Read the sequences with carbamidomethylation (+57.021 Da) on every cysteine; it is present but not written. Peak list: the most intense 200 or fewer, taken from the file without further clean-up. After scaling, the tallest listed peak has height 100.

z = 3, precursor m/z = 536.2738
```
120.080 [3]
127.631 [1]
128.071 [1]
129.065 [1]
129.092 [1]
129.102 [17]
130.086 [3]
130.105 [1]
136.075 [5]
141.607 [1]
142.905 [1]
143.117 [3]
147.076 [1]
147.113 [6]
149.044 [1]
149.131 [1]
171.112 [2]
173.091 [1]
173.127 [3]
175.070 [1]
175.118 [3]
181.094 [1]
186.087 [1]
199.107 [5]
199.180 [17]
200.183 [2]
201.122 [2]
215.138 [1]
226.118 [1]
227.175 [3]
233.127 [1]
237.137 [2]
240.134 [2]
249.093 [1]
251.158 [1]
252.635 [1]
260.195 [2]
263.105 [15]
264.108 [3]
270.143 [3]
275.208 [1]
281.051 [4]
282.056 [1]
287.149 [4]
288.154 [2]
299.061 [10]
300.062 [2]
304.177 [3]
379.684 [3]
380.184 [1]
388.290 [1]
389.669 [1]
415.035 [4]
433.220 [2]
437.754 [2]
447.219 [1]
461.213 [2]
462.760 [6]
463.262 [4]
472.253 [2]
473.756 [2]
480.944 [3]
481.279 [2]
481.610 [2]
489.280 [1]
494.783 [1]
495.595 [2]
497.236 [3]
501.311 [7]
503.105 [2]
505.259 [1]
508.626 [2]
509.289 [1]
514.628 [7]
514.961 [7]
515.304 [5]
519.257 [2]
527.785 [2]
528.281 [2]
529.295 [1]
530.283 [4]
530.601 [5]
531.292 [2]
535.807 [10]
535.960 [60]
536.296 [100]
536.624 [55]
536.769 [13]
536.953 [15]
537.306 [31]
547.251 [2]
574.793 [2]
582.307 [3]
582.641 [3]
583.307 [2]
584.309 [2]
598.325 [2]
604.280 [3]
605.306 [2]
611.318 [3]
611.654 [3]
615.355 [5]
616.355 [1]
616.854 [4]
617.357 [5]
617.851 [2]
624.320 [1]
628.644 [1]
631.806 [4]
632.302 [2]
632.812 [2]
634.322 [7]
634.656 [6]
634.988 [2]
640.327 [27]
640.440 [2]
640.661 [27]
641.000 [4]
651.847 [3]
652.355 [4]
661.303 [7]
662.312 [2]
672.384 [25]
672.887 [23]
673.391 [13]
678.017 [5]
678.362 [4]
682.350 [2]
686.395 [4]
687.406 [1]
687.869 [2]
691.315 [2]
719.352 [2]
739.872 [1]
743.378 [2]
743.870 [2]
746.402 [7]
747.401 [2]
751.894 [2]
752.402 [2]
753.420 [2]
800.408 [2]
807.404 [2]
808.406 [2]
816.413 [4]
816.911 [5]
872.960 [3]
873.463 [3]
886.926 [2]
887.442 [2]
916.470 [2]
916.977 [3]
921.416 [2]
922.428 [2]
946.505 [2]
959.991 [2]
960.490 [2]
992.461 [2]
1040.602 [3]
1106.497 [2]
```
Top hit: GGNRFEPYANPTKR
Assignment confidence: high, 90%
Monoisotopic mass: 1605.8012 Da | Mass error: -1.0 ppm | Bonds covered: 6 of 13 | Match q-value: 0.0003 | Protein match: Heterogeneous nuclear ribonucleoprotein M (HNRNPM, P52272) | Location: 57-70 | Organism: Homo sapiens | Stretches of unproven order: G1-E6, P11-K13
Explained peaks: 501.311 y4, 661.303 b6, 615.355 y5, 530.601 precursor-NH3³⁺, 136.075 imm. Y, 686.395 y6, 379.684 b7²⁺, 175.118 y1, 120.080 imm. F, 921.416 b8, 992.461 b9, 461.213 b8²⁺, 473.756 y8²⁺, 598.325 y5-NH3, 922.428 b8 M+1, 1106.497 b10, 946.505 y8, 616.355 y5 M+1, 380.184 b7²⁺ M+1, 251.158 y4²⁺

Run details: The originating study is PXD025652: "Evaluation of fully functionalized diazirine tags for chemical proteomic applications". Species: Homo sapiens. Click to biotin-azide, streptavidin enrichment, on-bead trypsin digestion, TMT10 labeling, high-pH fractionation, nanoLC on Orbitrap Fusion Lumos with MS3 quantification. Protease: trypsin. Measured on Orbitrap Fusion Lumos (HCD).